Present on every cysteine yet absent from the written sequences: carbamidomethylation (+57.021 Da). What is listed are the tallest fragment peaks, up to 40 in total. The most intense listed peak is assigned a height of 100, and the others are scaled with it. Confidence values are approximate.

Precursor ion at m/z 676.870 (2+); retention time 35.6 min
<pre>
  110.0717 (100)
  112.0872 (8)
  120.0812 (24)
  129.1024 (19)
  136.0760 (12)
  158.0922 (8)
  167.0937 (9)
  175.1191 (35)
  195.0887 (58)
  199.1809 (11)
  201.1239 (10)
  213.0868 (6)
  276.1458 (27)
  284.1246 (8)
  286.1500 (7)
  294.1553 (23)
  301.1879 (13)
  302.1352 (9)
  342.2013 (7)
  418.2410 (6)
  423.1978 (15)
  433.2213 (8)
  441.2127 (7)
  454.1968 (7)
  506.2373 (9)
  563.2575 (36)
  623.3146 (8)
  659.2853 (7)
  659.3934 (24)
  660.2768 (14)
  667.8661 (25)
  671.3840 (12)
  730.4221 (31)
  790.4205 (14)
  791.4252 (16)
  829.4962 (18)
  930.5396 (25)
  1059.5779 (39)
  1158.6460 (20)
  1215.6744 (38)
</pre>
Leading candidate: HGVETVAGALGVSR (99%)
Mods: none
Matched intensity: 69%
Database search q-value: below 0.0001
Source protein: Helix-turn-helix domain-containing protein (OGH68_30095, A0ABY6IHI0)
Precursor neutral mass: 1351.725 Da
Peak identities: [(110.0717, "H immonium"), (112.0872, "R-NH3 immonium"), (158.0922, "y1-NH3"), (167.0937, "a2"), (175.1191, "y1"), (195.0887, "b2"), (201.1239, "int(TV)"), (276.1458, "b3-H2O"), (294.1553, "b3"), (418.2410, "y4"), (423.1978, "b4"), (506.2373, "b5-H2O"), (623.3146, "b6"), (659.3934, "y7"), (667.8661, "parent-H2O++"), (730.4221, "y8"), (829.4962, "y9"), (930.5396, "y10"), (1059.5779, "y11"), (1158.6460, "y12"), (1215.6744, "y13")]

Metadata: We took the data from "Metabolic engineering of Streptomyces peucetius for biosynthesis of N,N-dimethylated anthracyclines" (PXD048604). Sample origin: Streptomyces peucetius subsp. caesius. The protease used was trypsin. Measured on Q Exactive HF (HCD).